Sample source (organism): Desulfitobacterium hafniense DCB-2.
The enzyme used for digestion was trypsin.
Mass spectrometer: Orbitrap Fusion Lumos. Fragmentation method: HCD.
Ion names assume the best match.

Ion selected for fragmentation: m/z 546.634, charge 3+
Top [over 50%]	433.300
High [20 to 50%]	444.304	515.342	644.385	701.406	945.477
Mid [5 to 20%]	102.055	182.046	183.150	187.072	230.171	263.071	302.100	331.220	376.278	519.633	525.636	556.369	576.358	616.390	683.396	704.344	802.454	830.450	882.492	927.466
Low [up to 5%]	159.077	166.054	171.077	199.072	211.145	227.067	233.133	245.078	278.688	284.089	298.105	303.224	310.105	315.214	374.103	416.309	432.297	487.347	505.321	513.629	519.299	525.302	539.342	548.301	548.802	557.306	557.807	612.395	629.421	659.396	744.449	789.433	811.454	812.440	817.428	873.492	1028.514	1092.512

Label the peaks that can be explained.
{"376.278": "y1", "433.300": "y2", "331.220": "b1", "444.304": "b2", "515.342": "b3", "644.385": "b4", "701.406": "b5", "830.450": "b6", "945.477": "b7", "1092.512": "b8", "629.421": "y4-CH4SO", "744.449": "y5-CH4SO", "873.492": "y6-CH4SO", "683.396": "b5-H2O", "812.440": "b6-H2O", "927.466": "b7-H2O", "1028.514": "b8-CH4SO", "303.224": "a1", "416.309": "a2", "487.347": "a3", "616.390": "a4", "802.454": "a6", "525.302": "p-CH4SO³⁺", "159.077": "int. EG-CO", "187.072": "int. EG", "227.067": "int. ED-H2O", "245.078": "int. ED", "263.071": "int. DM(ox)", "284.089": "int. GED-H2O", "302.100": "int. GED", "102.055": "immonium E", "230.171": "tag ion"}

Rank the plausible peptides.
* (tmt)-TLAEGEDM(ox)LGK(tmt) [secure, 99%]